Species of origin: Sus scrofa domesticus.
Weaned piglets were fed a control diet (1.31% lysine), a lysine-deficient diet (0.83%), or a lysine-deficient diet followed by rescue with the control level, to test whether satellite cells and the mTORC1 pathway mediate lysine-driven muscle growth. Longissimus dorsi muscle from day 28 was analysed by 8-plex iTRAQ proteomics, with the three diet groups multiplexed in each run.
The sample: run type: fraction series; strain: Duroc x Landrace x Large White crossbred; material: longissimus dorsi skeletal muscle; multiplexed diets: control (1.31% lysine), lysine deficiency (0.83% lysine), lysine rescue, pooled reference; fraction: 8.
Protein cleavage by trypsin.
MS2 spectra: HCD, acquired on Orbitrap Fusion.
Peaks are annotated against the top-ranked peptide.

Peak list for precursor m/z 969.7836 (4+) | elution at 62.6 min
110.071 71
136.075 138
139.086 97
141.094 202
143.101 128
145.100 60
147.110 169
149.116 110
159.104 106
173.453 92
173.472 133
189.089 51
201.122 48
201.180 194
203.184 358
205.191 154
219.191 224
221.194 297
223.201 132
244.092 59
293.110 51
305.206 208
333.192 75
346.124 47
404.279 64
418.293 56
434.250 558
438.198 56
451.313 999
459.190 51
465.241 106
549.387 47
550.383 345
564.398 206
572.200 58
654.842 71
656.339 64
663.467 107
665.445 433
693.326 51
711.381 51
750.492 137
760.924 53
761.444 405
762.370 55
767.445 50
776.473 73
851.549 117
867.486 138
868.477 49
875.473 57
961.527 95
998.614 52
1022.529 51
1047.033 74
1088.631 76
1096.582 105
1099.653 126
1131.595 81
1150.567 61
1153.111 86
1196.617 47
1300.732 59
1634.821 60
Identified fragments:
b1: 434.250
y1: 451.313
internal PM[Oxidation]DV: 459.190
y2: 550.383
internal PDPM[Oxidation]D: 572.200
internal PPSFVQ: 656.339
y3: 663.467
y4: 750.492
b8++: 761.444
y5: 851.549
b10++: 867.486
b6: 961.527
y6: 998.614
b13++: 1047.033
b14++: 1096.582
y7: 1099.653
b15++: 1153.111
Peptide call: [iTRAQ8plex]-EPPSFVQK[iTRAQ8plex]PDPM[Oxidation]DVLTGTNVTFTSIVK[iTRAQ8plex] [0.99]
Monoisotopic mass: 3875.1159 Da
Bonds covered: 14 of 26
Species: Sus scrofa
Residues whose order the peaks leave open: P2-V6, Q7-K8, P9-D10, P11-D13, T16-V20